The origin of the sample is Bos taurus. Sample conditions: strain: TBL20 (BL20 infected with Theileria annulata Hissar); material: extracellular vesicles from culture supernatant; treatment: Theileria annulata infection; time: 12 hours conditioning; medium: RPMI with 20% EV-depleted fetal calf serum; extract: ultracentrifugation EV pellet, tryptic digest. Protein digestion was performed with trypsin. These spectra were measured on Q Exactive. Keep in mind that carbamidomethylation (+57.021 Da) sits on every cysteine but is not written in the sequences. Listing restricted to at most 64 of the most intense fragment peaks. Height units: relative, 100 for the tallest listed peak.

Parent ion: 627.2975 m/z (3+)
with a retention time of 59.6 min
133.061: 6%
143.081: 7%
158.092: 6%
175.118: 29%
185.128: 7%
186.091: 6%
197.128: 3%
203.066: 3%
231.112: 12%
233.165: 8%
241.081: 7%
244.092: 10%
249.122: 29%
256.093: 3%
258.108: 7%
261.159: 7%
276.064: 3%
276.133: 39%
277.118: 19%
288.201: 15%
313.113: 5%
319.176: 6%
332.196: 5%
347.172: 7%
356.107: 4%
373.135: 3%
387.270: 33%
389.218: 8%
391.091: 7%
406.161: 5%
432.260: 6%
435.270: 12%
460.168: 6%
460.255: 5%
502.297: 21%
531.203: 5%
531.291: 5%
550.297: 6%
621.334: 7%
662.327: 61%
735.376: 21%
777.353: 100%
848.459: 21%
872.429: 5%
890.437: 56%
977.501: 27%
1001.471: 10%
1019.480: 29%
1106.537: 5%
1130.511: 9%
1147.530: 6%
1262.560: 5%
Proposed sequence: GAFLAASDQELDCDVLR
Confidence: 0.99
Modified residues: only the fixed ones | Precursor error: -4.0 ppm | Protein's organism: Bos taurus
Assigned peaks:
133.061: 6% <?>
143.081: 7% <int. AA>
158.092: 6% <y1-NH3>
175.118: 29% <y1>
185.128: 7% <int. LA>
186.091: 6% <?>
197.128: 3% <?>
203.066: 3% <int. SD>
231.112: 12% <?>
233.165: 8% <int. FL-CO>
241.081: 7% <?>
244.092: 10% <int. DQ>
249.122: 29% <?>
256.093: 3% <?>
258.108: 7% <int. QE>
261.159: 7% <int. FL>
276.064: 3% <int. DC>
276.133: 39% <b3>
277.118: 19% <?>
288.201: 15% <y2>
313.113: 5% <?>
319.176: 6% <?>
332.196: 5% <int. AFL>
347.172: 7% <?>
356.107: 4% <?>
373.135: 3% <int. DQE>
387.270: 33% <y3>
389.218: 8% <b4>
391.091: 7% <int. DCD>
406.161: 5% <?>
432.260: 6% <a5>
435.270: 12% <?>
460.168: 6% <int. SDQE>
460.255: 5% <b5>
502.297: 21% <y4>
531.203: 5% <?>
531.291: 5% <b6>
550.297: 6% <?>
621.334: 7% <?>
662.327: 61% <y5>
735.376: 21% <?>
777.353: 100% <y6>
848.459: 21% <?>
872.429: 5% <y7-H2O>
890.437: 56% <y7>
977.501: 27% <?>
1001.471: 10% <y8-H2O>
1019.480: 29% <y8>
1106.537: 5% <?>
1130.511: 9% <y9-NH3>
1147.530: 6% <y9>
1262.560: 5% <y10>
Looks chimeric with: FEELNADLFR (2+), giving 277.118 [b2]; 406.161 [b3]; 435.270 [y3]; 550.297 [y4]; 621.334 [y5]; 735.376 [y6]; 848.459 [y7]; 977.501 [y8]; 1106.537 [y9]